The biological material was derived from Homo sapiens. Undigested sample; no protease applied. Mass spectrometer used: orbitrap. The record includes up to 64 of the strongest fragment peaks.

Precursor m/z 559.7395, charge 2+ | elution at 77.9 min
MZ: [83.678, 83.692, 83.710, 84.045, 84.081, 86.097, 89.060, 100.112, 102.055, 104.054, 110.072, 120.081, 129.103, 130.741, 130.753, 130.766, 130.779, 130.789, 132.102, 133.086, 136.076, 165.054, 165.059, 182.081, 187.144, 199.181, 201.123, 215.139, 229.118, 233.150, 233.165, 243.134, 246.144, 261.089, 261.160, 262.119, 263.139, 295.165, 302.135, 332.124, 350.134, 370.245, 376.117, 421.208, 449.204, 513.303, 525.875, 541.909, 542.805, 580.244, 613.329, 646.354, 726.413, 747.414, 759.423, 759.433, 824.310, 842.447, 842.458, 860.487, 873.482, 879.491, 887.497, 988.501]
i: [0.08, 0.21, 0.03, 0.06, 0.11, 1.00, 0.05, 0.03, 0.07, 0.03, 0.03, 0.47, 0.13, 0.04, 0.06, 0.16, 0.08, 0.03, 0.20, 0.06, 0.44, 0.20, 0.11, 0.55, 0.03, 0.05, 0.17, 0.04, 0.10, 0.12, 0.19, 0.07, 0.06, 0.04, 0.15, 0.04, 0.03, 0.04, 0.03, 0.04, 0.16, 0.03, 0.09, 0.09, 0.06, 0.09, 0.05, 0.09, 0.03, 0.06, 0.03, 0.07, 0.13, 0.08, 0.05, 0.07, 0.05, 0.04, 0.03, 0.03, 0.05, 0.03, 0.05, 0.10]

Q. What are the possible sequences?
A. FSDVMEDLY
Confidence: very strong, 99%

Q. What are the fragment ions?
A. imm E-H2O = 84.05, imm L/I = 86.10, imm E = 102.06, imm M = 104.05, imm F = 120.08, imm Y = 136.08, y1 = 182.08, DL-CO internal = 201.12, DL internal = 229.12, ME internal = 261.09, y2 = 295.17, SDV internal = 302.14, b3-H2O = 332.12, b3 = 350.13, MED internal = 376.12, a4 = 421.21, b4 = 449.20, b5 = 580.24, b7 = 824.31

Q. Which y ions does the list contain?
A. y1 and y2.

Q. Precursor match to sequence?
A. The deviation from the calculated m/z of 559.7392 is +0.6 ppm.

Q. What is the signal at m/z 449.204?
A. m/z: 449.204 | Ion: b4 | Description: the first 4 residues (FSDV), charge 1+